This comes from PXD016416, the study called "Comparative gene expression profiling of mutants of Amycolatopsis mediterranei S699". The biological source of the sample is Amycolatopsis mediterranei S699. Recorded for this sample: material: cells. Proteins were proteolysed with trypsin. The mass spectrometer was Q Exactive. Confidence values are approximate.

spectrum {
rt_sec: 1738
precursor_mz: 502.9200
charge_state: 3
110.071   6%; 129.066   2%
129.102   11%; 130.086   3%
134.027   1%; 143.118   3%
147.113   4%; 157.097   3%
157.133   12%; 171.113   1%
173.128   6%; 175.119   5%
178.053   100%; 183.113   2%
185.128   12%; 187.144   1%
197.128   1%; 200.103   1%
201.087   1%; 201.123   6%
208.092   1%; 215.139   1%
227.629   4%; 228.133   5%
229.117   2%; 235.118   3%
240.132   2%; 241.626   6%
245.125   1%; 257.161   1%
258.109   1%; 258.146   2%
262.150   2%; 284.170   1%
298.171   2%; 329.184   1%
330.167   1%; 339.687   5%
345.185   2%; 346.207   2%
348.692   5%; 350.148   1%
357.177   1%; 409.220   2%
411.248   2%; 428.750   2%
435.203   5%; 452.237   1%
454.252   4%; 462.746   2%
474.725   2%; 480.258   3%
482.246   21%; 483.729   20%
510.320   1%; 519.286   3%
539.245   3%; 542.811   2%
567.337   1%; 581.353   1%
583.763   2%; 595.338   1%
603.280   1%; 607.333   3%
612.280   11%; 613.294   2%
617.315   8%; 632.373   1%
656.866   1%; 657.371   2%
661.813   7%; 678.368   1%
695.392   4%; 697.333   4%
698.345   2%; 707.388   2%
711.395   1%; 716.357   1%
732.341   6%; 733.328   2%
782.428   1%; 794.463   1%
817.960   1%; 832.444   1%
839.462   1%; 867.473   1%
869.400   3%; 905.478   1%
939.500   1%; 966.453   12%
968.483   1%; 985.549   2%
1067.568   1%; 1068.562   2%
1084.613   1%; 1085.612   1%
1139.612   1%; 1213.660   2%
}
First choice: IAVGAEPHDHAFSR - 0.99
Modifications: none; Calculated monoisotopic mass: 1505.7375 Da; Precursor mass error: +0.4 ppm; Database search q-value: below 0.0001; Protein match: Uricase (RAM_09770, A0A9R0NTN8); Species: Amycolatopsis mediterranei; Neutral mass: 1505.738 Da
Peak annotations: 175.12 y1 | 262.15 y2 | 409.22 y3 | 480.26 y4 | 617.32 y5 | 732.34 y6 | 869.40 y7 | 435.20 y7(2+) | 966.45 y8 | 483.73 y8(2+) | 583.76 y10(2+) | 612.28 y11(2+) | 661.81 y12(2+) | 697.33 y13(2+) | 185.13 b2 | 245.13 y2-17 | 474.73 y8-18(2+) | 539.25 y9-18(2+) | 603.28 y11-18(2+) | 157.13 a2 | 228.13 internal AVG | 258.11 internal GAE | 350.15 internal PHD | 357.18 internal VGAE | 110.07 immonium H